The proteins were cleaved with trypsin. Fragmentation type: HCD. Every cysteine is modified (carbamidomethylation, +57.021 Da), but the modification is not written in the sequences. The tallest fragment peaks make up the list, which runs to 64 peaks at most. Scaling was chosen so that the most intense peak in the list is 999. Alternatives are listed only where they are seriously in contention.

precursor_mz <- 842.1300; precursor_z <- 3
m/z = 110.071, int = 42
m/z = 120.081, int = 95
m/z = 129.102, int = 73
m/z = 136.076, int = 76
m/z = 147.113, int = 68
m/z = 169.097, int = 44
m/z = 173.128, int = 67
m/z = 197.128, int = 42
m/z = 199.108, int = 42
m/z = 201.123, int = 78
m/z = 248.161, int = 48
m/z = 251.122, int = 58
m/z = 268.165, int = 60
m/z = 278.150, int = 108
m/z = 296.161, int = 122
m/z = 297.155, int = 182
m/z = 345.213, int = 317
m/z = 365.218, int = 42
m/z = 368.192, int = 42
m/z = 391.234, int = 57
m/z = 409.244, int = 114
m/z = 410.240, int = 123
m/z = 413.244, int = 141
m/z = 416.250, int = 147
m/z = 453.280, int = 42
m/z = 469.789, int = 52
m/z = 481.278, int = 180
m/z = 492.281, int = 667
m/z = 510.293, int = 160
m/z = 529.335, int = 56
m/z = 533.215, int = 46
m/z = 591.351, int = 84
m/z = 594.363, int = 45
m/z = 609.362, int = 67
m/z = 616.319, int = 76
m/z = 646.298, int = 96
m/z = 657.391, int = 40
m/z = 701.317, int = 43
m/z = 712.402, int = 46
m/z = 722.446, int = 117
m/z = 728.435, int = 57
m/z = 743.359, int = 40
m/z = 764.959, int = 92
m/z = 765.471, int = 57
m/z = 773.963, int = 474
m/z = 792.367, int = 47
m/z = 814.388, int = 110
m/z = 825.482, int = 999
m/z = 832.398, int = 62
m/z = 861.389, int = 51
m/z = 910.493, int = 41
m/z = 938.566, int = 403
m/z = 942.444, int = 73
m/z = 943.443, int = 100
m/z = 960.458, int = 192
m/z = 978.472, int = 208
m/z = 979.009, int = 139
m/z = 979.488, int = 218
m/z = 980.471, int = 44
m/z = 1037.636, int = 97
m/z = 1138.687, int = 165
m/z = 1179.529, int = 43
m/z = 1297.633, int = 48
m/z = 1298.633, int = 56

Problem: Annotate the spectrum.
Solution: 825.482 -> y8, 773.963 -> y15(2+), 938.566 -> y9, 345.213 -> y3, 978.472 -> b9, 960.458 -> b9-H2O, 297.155 -> int. PAQ, 481.278 -> int. PAQLA, 1138.687 -> y11, 510.293 -> int. PPTIT, 416.250 -> y4, 413.244 -> y8(2+), 410.240 -> int. LPAQ, 296.161 -> int. PPT, 409.244 -> int. PPTI, 278.150 -> int. PPT-H2O, 1037.636 -> y10, 646.298 -> b6-H2O, 120.081 -> immonium F, 764.959 -> y15-H2O(2+), 201.123 -> int. TV, 129.102 -> y1-H2O, 147.113 -> y1, 609.362 -> int. PPTITV, 173.128 -> int. TV-CO, 251.122 -> a2, 728.435 -> y7, 529.335 -> y5, 469.789 -> y9(2+), 861.389 -> b8-H2O, 248.161 -> y2, 792.367 -> b7, 533.215 -> b5-H2O, 169.097 -> int. PA, 197.128 -> int. VP, 199.108 -> int. PT, 657.391 -> y6

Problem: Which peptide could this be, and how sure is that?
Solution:
1. MFNGTIQSVPPTITVLPAQLAPTK | high, 99%

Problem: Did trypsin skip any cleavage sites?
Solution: It has none.

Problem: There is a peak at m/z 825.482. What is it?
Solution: The peak at m/z 825.482 comes from y8, that is, the last 8 residues (PAQLAPTK), charge 1+.